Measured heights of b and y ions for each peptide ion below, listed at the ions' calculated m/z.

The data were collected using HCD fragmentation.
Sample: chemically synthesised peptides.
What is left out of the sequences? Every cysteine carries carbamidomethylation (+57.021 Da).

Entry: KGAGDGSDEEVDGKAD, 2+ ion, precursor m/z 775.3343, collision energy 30
MZ:186.12, height:636, label:b2
MZ:205.08, height:91, label:y2
MZ:257.16, height:91, label:b3
MZ:333.18, height:227, label:y3
MZ:390.20, height:454, label:y4
MZ:429.21, height:272, label:b5
MZ:505.23, height:272, label:y5
MZ:573.26, height:91, label:b7
MZ:604.29, height:91, label:y6
MZ:673.30, height:136, label:b14++
MZ:688.29, height:227, label:b8
MZ:708.82, height:999, label:b15++
MZ:817.33, height:182, label:b9
MZ:862.38, height:91, label:y8
MZ:946.37, height:454, label:b10
MZ:1045.44, height:636, label:b11
MZ:1121.46, height:136, label:y11
MZ:1160.47, height:681, label:b12
MZ:1217.49, height:363, label:b13
MZ:1293.51, height:45, label:y13
MZ:1421.57, height:136, label:y15

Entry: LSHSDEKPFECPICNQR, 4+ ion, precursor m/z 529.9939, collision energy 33
MZ:175.12, height:70, label:y1
MZ:201.12, height:40, label:b2
MZ:289.13, height:40, label:y4++
MZ:303.18, height:40, label:y2
MZ:338.18, height:60, label:b3
MZ:394.20, height:40, label:y6++
MZ:417.22, height:180, label:y3
MZ:425.21, height:20, label:b4
MZ:444.20, height:40, label:b11+++
MZ:521.25, height:50, label:b9++
MZ:540.24, height:40, label:b5
MZ:577.25, height:999, label:y4
MZ:585.77, height:170, label:b10++
MZ:648.29, height:20, label:b16+++
MZ:665.79, height:460, label:b11++
MZ:669.28, height:60, label:b6
MZ:690.34, height:70, label:y5
MZ:714.32, height:50, label:b12++
MZ:770.86, height:20, label:b13++
MZ:787.39, height:50, label:y6
MZ:797.38, height:40, label:b7
MZ:1170.54, height:10, label:b10

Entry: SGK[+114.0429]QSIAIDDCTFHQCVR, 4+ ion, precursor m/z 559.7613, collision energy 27
MZ:175.12, height:50, label:y1
MZ:301.65, height:10, label:b5++
MZ:350.17, height:30, label:y5++
MZ:358.19, height:20, label:b6++
MZ:387.20, height:50, label:b3
MZ:393.71, height:40, label:b7++
MZ:434.22, height:60, label:y3
MZ:484.21, height:40, label:y11+++
MZ:515.26, height:50, label:b4
MZ:554.24, height:100, label:y8++
MZ:562.28, height:120, label:y4
MZ:602.29, height:130, label:b5
MZ:611.76, height:240, label:y9++
MZ:669.27, height:889, label:y10++
MZ:699.34, height:130, label:y5
MZ:715.37, height:100, label:b6
MZ:725.81, height:619, label:y11++
MZ:761.33, height:999, label:y12++
MZ:786.41, height:160, label:b7
MZ:817.87, height:50, label:y13++
MZ:846.40, height:60, label:y6
MZ:861.39, height:30, label:y14++
MZ:947.45, height:50, label:y7
MZ:1107.48, height:20, label:y8
MZ:1337.54, height:20, label:y10

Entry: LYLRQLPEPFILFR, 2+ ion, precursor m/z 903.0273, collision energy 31
MZ:175.12, height:569, label:y1
MZ:277.15, height:250, label:b2
MZ:322.19, height:80, label:y2
MZ:435.27, height:70, label:y3
MZ:546.34, height:380, label:b4
MZ:555.82, height:70, label:b9++
MZ:629.35, height:210, label:b10++
MZ:674.40, height:50, label:b5
MZ:708.41, height:140, label:y11++
MZ:787.48, height:250, label:b6
MZ:792.48, height:869, label:y6
MZ:921.52, height:60, label:y7
MZ:1013.58, height:869, label:b8
MZ:1018.57, height:999, label:y8
MZ:1131.66, height:350, label:y9
MZ:1257.70, height:170, label:b10
MZ:1259.71, height:390, label:y10
MZ:1370.78, height:140, label:b11
MZ:1483.87, height:80, label:b12
MZ:1630.94, height:60, label:b13

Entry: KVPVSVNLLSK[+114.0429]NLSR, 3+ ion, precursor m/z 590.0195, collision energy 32
MZ:175.12, height:105, label:y1
MZ:228.17, height:151, label:b2
MZ:262.15, height:139, label:y2
MZ:362.72, height:12, label:b7++
MZ:366.21, height:35, label:y5++
MZ:375.24, height:93, label:y3
MZ:409.73, height:93, label:y6++
MZ:419.26, height:23, label:b8++
MZ:424.29, height:23, label:b4
MZ:466.27, height:35, label:y7++
MZ:489.28, height:256, label:y4
MZ:511.32, height:23, label:b5
MZ:579.83, height:58, label:y9++
MZ:629.37, height:23, label:y10++
MZ:672.88, height:105, label:y11++
MZ:722.42, height:46, label:y12++
MZ:724.44, height:290, label:b7
MZ:731.42, height:209, label:y5
MZ:770.94, height:569, label:y13++
MZ:818.45, height:999, label:y6
MZ:820.48, height:81, label:y14++
MZ:837.52, height:174, label:b8
MZ:931.53, height:465, label:y7
MZ:1044.62, height:128, label:y8
MZ:1158.66, height:244, label:y9
MZ:1257.73, height:58, label:y10
MZ:1344.76, height:163, label:y11

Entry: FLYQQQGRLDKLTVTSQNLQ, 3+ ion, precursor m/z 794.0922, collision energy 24
MZ:147.08, height:675, label:y1
MZ:260.16, height:189, label:y2
MZ:261.16, height:243, label:b2
MZ:374.20, height:54, label:y3
MZ:424.22, height:27, label:b3
MZ:552.28, height:27, label:b4
MZ:680.34, height:27, label:b5
MZ:689.37, height:54, label:b11++
MZ:786.94, height:27, label:y14++
MZ:796.43, height:54, label:b13++
MZ:845.97, height:108, label:b14++
MZ:896.49, height:54, label:b15++
MZ:915.00, height:108, label:y16++
MZ:979.03, height:162, label:y17++
MZ:1004.04, height:135, label:b17++
MZ:1060.56, height:378, label:y18++
MZ:1061.06, height:999, label:b18++
MZ:1117.60, height:621, label:b19++
MZ:1134.61, height:54, label:b9
MZ:1249.63, height:54, label:b10

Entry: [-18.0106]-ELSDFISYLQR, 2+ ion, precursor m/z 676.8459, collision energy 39
MZ:175.12, height:230, label:y1
MZ:225.12, height:240, label:b2
MZ:303.18, height:130, label:y2
MZ:312.16, height:130, label:b3
MZ:416.26, height:150, label:y3
MZ:427.18, height:490, label:b4
MZ:574.25, height:40, label:b5
MZ:579.32, height:180, label:y4
MZ:666.36, height:999, label:y5
MZ:779.44, height:420, label:y6
MZ:926.51, height:120, label:y7
MZ:1041.54, height:30, label:y8
MZ:1128.57, height:10, label:y9

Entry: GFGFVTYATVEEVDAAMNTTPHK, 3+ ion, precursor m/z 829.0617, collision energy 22
MZ:147.11, height:20, label:y1
MZ:205.10, height:170, label:b2
MZ:262.12, height:180, label:b3
MZ:409.19, height:230, label:b4
MZ:414.71, height:10, label:y7++
MZ:450.22, height:20, label:y8++
MZ:482.27, height:60, label:y4
MZ:508.26, height:260, label:b5
MZ:543.26, height:20, label:y10++
MZ:583.32, height:30, label:y5
MZ:592.79, height:30, label:y11++
MZ:609.30, height:90, label:b6
MZ:657.31, height:10, label:y12++
MZ:697.36, height:60, label:y6
MZ:721.83, height:50, label:y13++
MZ:771.37, height:50, label:y14++
MZ:772.37, height:60, label:b7
MZ:821.89, height:170, label:y15++
MZ:828.40, height:70, label:y7
MZ:843.40, height:40, label:b8
MZ:857.41, height:310, label:y16++
MZ:899.44, height:60, label:y8
MZ:938.94, height:390, label:y17++
MZ:944.45, height:20, label:b9
MZ:970.48, height:50, label:y9
MZ:989.46, height:999, label:y18++
MZ:1039.00, height:689, label:y19++
MZ:1043.52, height:20, label:b10
MZ:1085.50, height:100, label:y10
MZ:1112.53, height:70, label:y20++
MZ:1141.04, height:300, label:y21++
MZ:1184.57, height:50, label:y11
MZ:1301.60, height:10, label:b12
MZ:1313.62, height:30, label:y12
MZ:1442.66, height:60, label:y13

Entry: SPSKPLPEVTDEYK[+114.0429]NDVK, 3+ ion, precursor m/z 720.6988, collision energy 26
MZ:147.11, height:410, label:y1
MZ:185.09, height:270, label:b2
MZ:246.18, height:599, label:y2
MZ:272.12, height:100, label:b3
MZ:354.21, height:90, label:b7++
MZ:361.21, height:150, label:y3
MZ:400.22, height:290, label:b4
MZ:418.73, height:500, label:b8++
MZ:440.73, height:190, label:y6++
MZ:468.26, height:440, label:b9++
MZ:475.25, height:480, label:y4
MZ:505.25, height:120, label:y7++
MZ:518.79, height:300, label:b10++
MZ:562.76, height:250, label:y8++
MZ:576.30, height:350, label:b11++
MZ:610.36, height:529, label:b6
MZ:613.29, height:699, label:y9++
MZ:640.82, height:290, label:b12++
MZ:662.82, height:300, label:y10++
MZ:717.39, height:689, label:y5
MZ:722.35, height:80, label:b13++
MZ:775.87, height:579, label:y12++
MZ:836.45, height:999, label:b8
MZ:843.42, height:230, label:b14++
MZ:880.45, height:849, label:y6
MZ:880.94, height:589, label:y14++
MZ:900.44, height:100, label:b15++
MZ:935.52, height:749, label:b9
MZ:944.99, height:70, label:y15++
MZ:957.96, height:599, label:b16++
MZ:988.50, height:240, label:y16++
MZ:1007.49, height:320, label:b17++
MZ:1009.49, height:460, label:y7
MZ:1036.57, height:210, label:b10
MZ:1124.52, height:689, label:y8
MZ:1151.59, height:180, label:b11
MZ:1225.57, height:889, label:y9
MZ:1280.64, height:160, label:b12
MZ:1324.64, height:170, label:y10

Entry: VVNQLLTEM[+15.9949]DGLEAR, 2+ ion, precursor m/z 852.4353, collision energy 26
MZ:175.12, height:60, label:y1
MZ:199.14, height:130, label:b2
MZ:246.16, height:160, label:y2
MZ:313.19, height:120, label:b3
MZ:375.20, height:150, label:y3
MZ:441.25, height:270, label:b4
MZ:488.28, height:30, label:y4
MZ:545.30, height:160, label:y5
MZ:554.33, height:350, label:b5
MZ:632.32, height:20, label:y11++
MZ:660.33, height:110, label:y6
MZ:667.41, height:130, label:b6
MZ:696.35, height:40, label:y12++
MZ:753.37, height:120, label:y13++
MZ:768.46, height:40, label:b7
MZ:802.90, height:20, label:y14++
MZ:807.37, height:220, label:y7
MZ:897.50, height:20, label:b8
MZ:936.41, height:330, label:y8
MZ:1037.46, height:989, label:y9
MZ:1044.54, height:10, label:b9
MZ:1150.54, height:999, label:y10
MZ:1216.59, height:10, label:b11
MZ:1263.62, height:350, label:y11
MZ:1391.68, height:90, label:y12
MZ:1505.73, height:100, label:y13

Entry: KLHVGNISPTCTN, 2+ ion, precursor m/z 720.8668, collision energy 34
MZ:133.06, height:679, label:y1
MZ:234.11, height:659, label:y2
MZ:242.19, height:90, label:b2
MZ:379.25, height:210, label:b3
MZ:394.14, height:360, label:y3
MZ:425.25, height:200, label:b8++
MZ:473.78, height:160, label:b9++
MZ:478.31, height:350, label:b4
MZ:524.30, height:110, label:b10++
MZ:535.34, height:120, label:b5
MZ:592.24, height:619, label:y5
MZ:604.32, height:80, label:b11++
MZ:649.38, height:190, label:b6
MZ:654.84, height:90, label:b12++
MZ:679.27, height:230, label:y6
MZ:762.46, height:500, label:b7
MZ:849.49, height:999, label:b8
MZ:1047.59, height:230, label:b10
MZ:1207.63, height:130, label:b11